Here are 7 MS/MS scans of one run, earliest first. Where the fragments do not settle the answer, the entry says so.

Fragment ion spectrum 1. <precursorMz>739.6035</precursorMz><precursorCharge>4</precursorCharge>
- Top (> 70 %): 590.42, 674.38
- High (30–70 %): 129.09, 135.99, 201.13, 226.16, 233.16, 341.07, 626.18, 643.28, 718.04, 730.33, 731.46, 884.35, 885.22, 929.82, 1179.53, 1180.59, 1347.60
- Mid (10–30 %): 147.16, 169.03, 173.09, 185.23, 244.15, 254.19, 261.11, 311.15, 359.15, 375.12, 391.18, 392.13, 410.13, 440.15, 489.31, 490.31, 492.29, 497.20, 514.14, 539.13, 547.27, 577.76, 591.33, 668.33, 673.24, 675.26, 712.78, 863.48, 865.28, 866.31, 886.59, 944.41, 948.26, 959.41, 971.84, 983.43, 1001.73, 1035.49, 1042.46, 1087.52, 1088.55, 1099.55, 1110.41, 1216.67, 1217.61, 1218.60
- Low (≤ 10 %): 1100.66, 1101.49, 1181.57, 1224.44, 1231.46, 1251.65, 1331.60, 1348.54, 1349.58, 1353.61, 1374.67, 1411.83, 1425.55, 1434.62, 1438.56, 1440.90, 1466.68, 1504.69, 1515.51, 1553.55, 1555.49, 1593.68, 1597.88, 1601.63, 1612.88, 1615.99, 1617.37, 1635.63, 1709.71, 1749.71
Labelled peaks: no assignments
Top hit: not identified

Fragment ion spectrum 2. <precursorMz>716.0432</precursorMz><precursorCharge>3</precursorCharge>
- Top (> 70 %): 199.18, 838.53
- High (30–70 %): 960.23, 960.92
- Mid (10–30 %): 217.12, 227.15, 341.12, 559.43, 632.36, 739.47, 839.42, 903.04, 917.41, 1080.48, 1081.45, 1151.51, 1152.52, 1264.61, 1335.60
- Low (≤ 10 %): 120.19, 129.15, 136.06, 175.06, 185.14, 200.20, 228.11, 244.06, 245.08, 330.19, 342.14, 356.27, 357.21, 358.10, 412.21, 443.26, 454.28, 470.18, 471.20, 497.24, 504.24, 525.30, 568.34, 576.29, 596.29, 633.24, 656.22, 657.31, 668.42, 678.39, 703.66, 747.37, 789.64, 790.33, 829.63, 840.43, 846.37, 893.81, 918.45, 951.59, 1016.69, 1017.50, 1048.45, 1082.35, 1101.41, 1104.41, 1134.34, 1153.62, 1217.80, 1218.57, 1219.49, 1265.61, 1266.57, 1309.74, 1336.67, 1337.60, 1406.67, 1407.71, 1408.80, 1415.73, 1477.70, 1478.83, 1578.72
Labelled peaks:
m/z 175.06: y1+
m/z 504.24: y5+
m/z 632.36: y6+
m/z 747.37: y7+
m/z 917.41: y9+
m/z 1080.48: y10+
m/z 1151.51: y11+
m/z 576.29: y11++
m/z 1264.61: y12+
m/z 1335.60: y13+
m/z 668.42: y13++
m/z 1406.67: y14+
m/z 703.66: y14++
m/z 1477.70: y15+
m/z 739.47: y15++
m/z 1578.72: y16+
m/z 790.33: y16++
m/z 838.53: y17++
m/z 559.43: y17+++
m/z 903.04: y18++
m/z 960.23: y19++
m/z 1017.50: y20++
m/z 227.15: b2+
m/z 471.20: b4+
m/z 568.34: b5+
m/z 951.59: y19-H2O++
m/z 1048.45: b11-H2O+
m/z 199.18: a2+
m/z 443.26: a4+
m/z 136.06: immonium Y
m/z 633.24: y6+ iso1
m/z 918.45: y9+ iso1
m/z 1081.45: y10+ iso1
m/z 1152.52: y11+ iso1
m/z 1265.61: y12+ iso1
m/z 1336.67: y13+ iso1
m/z 1407.71: y14+ iso1
m/z 1478.83: y15+ iso1
Top hit: IIN(+0.98)EPTAAALAYGLDKGTGNR - 95%

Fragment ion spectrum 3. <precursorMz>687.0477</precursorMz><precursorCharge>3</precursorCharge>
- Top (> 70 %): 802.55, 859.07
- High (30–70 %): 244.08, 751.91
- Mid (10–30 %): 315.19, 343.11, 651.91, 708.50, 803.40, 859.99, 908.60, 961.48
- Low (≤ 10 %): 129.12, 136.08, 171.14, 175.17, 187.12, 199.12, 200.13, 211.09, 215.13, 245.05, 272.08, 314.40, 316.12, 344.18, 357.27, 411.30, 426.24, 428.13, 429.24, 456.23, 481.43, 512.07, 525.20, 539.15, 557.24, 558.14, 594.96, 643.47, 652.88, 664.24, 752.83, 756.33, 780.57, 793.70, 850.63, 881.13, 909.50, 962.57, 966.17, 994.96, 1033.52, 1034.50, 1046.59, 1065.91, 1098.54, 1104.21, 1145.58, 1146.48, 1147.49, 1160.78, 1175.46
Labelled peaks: no assignments
Top hit: unknown

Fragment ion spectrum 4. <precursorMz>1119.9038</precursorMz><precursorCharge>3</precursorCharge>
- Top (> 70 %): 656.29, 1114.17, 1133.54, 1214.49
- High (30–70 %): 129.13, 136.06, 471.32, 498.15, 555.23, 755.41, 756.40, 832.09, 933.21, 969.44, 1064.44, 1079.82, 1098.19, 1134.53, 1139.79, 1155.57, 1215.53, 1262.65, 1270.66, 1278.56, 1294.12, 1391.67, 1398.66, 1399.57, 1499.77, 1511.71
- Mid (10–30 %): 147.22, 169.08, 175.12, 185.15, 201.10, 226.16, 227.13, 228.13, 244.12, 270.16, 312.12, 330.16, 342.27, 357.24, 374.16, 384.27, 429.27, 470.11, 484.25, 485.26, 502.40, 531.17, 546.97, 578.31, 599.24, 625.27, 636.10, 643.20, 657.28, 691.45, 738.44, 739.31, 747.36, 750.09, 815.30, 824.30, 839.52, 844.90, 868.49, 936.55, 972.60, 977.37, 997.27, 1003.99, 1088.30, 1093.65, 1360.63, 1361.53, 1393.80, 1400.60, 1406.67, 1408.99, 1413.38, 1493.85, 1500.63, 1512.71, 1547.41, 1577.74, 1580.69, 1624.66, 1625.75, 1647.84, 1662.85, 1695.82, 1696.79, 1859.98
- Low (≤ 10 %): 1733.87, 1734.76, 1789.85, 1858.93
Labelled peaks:
m/z 175.12: y1+
m/z 374.16: y3+
m/z 471.32: y4+
m/z 599.24: y5+
m/z 656.29: y6+
m/z 755.41: y7+
m/z 868.49: y8+
m/z 969.44: y9+
m/z 485.26: y9++
m/z 1155.57: y11+
m/z 578.31: y11++
m/z 1270.66: y12+
m/z 1398.66: y13+
m/z 1499.77: y14+
m/z 1662.85: y15+
m/z 832.09: y15++
m/z 1733.87: y16+
m/z 484.25: b4+
m/z 555.23: b5+
m/z 1214.49: b11+
m/z 1511.71: b14+
m/z 1624.66: b15+
m/z 1695.82: b16+
m/z 1858.93: b17+
m/z 357.24: y3-NH3+
m/z 738.44: y7-NH3+
m/z 839.52: b16-H2O++
m/z 1114.17: precursor-H2O+++
m/z 136.06: immonium Y
m/z 657.28: y6+ iso1
m/z 1215.53: b11+ iso1
m/z 1500.63: y14+ iso1
m/z 1512.71: b14+ iso1
m/z 1625.75: b15+ iso1
m/z 1734.76: y16+ iso1
Top hit: (+27.99)-VLENAEGDRTTPSIIAYTQDGETLVGQPAKR - 55%

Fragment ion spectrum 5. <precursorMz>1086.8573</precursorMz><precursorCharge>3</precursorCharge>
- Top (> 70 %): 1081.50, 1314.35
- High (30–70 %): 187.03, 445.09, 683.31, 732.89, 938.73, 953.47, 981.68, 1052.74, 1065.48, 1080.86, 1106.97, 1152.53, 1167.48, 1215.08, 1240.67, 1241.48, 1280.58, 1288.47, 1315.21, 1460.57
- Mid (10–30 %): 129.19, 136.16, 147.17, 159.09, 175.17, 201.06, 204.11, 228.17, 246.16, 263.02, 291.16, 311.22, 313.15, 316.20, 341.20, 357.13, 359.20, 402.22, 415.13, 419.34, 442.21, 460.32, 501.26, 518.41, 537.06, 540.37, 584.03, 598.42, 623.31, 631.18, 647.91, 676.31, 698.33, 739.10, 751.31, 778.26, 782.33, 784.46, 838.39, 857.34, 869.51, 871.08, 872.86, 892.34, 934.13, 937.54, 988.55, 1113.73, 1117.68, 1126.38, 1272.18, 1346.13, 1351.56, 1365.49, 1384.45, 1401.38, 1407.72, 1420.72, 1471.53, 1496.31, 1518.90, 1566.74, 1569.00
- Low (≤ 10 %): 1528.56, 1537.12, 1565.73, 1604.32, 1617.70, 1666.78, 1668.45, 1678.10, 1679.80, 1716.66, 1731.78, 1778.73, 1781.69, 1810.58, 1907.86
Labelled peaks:
m/z 147.17: y1+
m/z 204.11: y2+
m/z 291.16: y3+
m/z 419.34: y4+
m/z 518.41: y5+
m/z 872.86: y16++
m/z 937.54: y17++
m/z 1052.74: y19++
m/z 1167.48: y21++
m/z 1240.67: y22++
m/z 938.73: y24+++
m/z 1471.53: y25++
m/z 981.68: y25+++
m/z 187.03: b2+
m/z 445.09: b4+
m/z 778.26: b6+
m/z 1384.45: b11+
m/z 871.08: b14++
m/z 676.31: b16+++
m/z 732.89: b18+++
m/z 402.22: y4-NH3+
m/z 501.26: y5-NH3+
m/z 1518.90: b26-H2O++
m/z 631.18: b5+ or y6+
m/z 1314.35: y23++ or b22++
m/z 1080.86: precursor-H2O+++
m/z 159.09: immonium W
Top hit: DAEEWFFTKTEELNREVATNSELVQSGK selected as M+1 - 75% or DAEEWFFTKTEELNREVATN(+0.98)SELVQSGK - 5%
The 1 Da shift has two readings: isotope or deamidation.

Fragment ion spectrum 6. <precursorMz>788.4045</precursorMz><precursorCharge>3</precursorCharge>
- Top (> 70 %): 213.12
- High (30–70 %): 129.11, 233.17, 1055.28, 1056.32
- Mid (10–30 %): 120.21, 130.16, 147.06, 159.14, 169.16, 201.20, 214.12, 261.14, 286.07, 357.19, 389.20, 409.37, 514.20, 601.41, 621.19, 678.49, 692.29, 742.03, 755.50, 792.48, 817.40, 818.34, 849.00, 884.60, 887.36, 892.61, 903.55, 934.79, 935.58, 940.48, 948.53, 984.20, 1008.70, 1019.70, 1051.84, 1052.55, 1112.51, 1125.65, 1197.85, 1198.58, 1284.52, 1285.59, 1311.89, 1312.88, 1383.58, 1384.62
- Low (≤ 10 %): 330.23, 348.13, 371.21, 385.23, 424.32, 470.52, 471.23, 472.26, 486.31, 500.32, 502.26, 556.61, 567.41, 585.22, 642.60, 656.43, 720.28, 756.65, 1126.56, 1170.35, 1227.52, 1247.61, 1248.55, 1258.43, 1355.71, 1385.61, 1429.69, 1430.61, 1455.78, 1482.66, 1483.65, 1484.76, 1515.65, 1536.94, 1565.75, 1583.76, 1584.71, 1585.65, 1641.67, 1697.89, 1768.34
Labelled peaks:
m/z 147.06: y1+
m/z 424.32: y4+
m/z 286.07: y5++
m/z 940.48: y9+
m/z 1055.28: y10+
m/z 1112.51: y11+
m/z 556.61: y11++
m/z 1227.52: y12+
m/z 1284.52: y13+
m/z 642.60: y13++
m/z 1383.58: y14+
m/z 692.29: y14++
m/z 1482.66: y15+
m/z 742.03: y15++
m/z 1583.76: y16+
m/z 792.48: y16++
m/z 849.00: y17++
m/z 884.60: y18++
m/z 934.79: y19++
m/z 1008.70: y20++
m/z 1051.84: y21++
m/z 1125.65: y22++
m/z 261.14: b2+
m/z 348.13: b3+
m/z 129.11: y1-H2O+
m/z 330.23: b3-H2O+
m/z 233.17: a2+
m/z 120.21: immonium F
m/z 1056.32: y10+ iso1
m/z 1285.59: y13+ iso1
m/z 1384.62: y14+ iso1
m/z 1483.65: y15+ iso1
m/z 1584.71: y16+ iso1
Top hit: IFSFTALTVVGDGN(+0.98)GRVGFGYGK - 90%

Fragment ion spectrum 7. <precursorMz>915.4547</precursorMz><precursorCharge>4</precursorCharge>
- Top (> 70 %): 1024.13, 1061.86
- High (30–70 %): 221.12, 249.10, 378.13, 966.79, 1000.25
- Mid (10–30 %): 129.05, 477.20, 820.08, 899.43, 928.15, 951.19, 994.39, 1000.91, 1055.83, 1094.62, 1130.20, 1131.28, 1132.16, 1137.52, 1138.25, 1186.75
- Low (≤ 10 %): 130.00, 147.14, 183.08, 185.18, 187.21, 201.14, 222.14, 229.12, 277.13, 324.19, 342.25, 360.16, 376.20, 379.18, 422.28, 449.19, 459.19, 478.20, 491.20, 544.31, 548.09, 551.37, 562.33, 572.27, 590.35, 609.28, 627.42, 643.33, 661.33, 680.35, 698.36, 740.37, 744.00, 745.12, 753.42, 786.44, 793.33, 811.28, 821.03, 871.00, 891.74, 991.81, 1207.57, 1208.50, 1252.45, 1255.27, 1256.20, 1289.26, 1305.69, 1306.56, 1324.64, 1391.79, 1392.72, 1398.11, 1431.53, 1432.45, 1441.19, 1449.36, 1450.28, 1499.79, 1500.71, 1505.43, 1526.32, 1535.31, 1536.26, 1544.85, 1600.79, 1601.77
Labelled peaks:
m/z 147.14: y1+
m/z 422.28: y3+
m/z 551.37: y4+
m/z 680.35: y5+
m/z 820.08: y13++
m/z 951.19: y15++
m/z 1130.20: y19++
m/z 1255.27: y21++
m/z 1305.69: y22++
m/z 1391.79: y24++
m/z 928.15: y24+++
m/z 1449.36: y25++
m/z 966.79: y25+++
m/z 1499.79: y26++
m/z 1000.25: y26+++
m/z 1535.31: y27++
m/z 1024.13: y27+++
m/z 1061.86: y28+++
m/z 1094.62: y29+++
m/z 1137.52: y30+++
m/z 249.10: b2+
m/z 378.13: b3+
m/z 477.20: b4+
m/z 590.35: b5+
m/z 661.33: b6+
m/z 129.05: y1-H2O+
m/z 360.16: b3-H2O+
m/z 459.19: b4-H2O+
m/z 572.27: b5-H2O+
m/z 643.33: b6-H2O+
m/z 221.12: a2+
m/z 449.19: a4+
m/z 562.33: a5+
m/z 871.00: b17-H2O++ or y22+++
m/z 1186.75: y20++ or y31+++
m/z 379.18: b3+ iso1
m/z 478.20: b4+ iso1
Top hit: TFEVLATN(+0.98)GDTHLGGEDFDSRLINYLVEEFKK - 90%

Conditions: The digest was prepared with trypsin. Instrument and fragmentation method: Orbitrap Fusion, HCD. Fragments were measured at unit resolution, so match them within 0.5 m/z.